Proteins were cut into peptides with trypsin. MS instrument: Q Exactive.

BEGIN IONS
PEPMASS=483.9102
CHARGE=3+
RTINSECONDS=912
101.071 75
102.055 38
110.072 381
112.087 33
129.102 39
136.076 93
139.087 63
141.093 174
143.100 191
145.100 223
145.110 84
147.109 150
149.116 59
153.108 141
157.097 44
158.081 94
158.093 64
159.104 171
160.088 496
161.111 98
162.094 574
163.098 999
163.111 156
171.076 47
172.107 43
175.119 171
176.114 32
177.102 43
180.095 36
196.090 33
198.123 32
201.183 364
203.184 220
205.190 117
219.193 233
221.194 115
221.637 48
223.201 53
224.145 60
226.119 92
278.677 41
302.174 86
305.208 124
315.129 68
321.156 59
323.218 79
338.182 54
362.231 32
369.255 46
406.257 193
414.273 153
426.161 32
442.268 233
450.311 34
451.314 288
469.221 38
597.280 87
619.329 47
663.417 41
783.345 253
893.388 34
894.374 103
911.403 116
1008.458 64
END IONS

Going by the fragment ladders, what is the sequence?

Neutral precursor mass: 1448.709 Da, from m/z 483.9102 at charge 3+.

y series, reading in from the C-terminus, initial value water plus a proton (19.018):
y1 175.119: +156.101 = R
y2 338.182: +163.063 = Y
y3 469.221: +131.039 = M
y4 597.280: +128.059 = Q
y 783.345: +186.065 = perhaps W, or A + D, or E + G (order unknown)
y 911.403: +128.058 = Q
y 1008.458: +97.055 = P
From the last y ion up to MH+: 441.26 = H with the terminal +304.21

Sequence with mass gaps: [iTRAQ8plex]-HPQ[186.065]QMYR.

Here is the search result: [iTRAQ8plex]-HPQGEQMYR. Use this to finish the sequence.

186.065 Da is GE, whose residues add up to 186.064.
Calculated mass 1448.714 Da; observed 1448.709 Da.

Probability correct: 0.99
Explained peaks: y1 175.119, y2 338.182, y3 469.221, y4 597.280, y6 783.345, y7 911.403, y8 1008.458, b1 442.268, b1++ 221.637, y1-NH3 158.093, y2-NH3 321.156, y7-H2O 893.388, y7-NH3 894.374, a1 414.273, int. QGE 315.129, Imm-Q 101.071, Imm-E 102.055, Imm-H 110.072, Imm-R-NH3 112.087, Imm-Y 136.076